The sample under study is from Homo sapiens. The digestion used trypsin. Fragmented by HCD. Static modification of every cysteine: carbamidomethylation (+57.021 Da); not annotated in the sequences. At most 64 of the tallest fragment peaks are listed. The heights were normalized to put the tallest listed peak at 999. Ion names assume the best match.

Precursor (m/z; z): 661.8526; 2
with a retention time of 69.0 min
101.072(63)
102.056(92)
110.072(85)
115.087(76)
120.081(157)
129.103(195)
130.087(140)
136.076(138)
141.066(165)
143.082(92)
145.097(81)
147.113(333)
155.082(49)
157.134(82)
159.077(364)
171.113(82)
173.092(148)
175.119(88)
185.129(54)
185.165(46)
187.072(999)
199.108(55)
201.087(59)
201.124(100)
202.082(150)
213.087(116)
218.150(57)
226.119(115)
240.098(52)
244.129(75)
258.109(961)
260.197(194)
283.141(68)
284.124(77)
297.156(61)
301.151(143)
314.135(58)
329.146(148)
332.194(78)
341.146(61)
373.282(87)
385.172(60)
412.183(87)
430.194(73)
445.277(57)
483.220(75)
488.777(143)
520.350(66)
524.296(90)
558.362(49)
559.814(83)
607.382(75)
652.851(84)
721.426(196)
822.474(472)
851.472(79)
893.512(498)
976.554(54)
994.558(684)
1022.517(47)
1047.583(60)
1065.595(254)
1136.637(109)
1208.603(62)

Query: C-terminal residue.
It is lysine (K).

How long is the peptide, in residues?
Length: 13 residues.

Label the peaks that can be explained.
147.113 y1+ +K; 260.197 y2+ +I; 373.282 y3+ +I; 520.350 y4+ +F; 607.382 y5+ +S; 721.426 y6+ +N; 822.474 y7+ +T; 893.512 y8+ +A; 994.558 y9+ +T; 1065.595 y10+ +A; 1136.637 y11+ +A; 187.072 b2+ +GE; 258.109 b3+ +A; 329.146 b4+ +A; 430.194 b5+ +T; 129.103 y1-H2O+; 130.087 y1-NH3+; 976.554 y9-H2O+; 488.777 y9-H2O++; 1047.583 y10-H2O+; 524.296 y10-H2O++; 559.814 y11-H2O++; 240.098 b3-H2O+; 412.183 b5-H2O+; 483.220 b6-H2O+; 159.077 a2+; 301.151 a4+; 652.851 precursor-H2O++; 115.087 int AA-CO; 143.082 int AA; 145.097 int AT-CO; 155.082 int AT-H2O; 173.092 int AT; 201.087 int EA; 202.082 int NS; 226.119 int AAT-H2O; 244.129 int AAT; 102.056 immonium E; 120.081 immonium F

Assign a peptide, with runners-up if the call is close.
GEAATATNSFIIK - 99%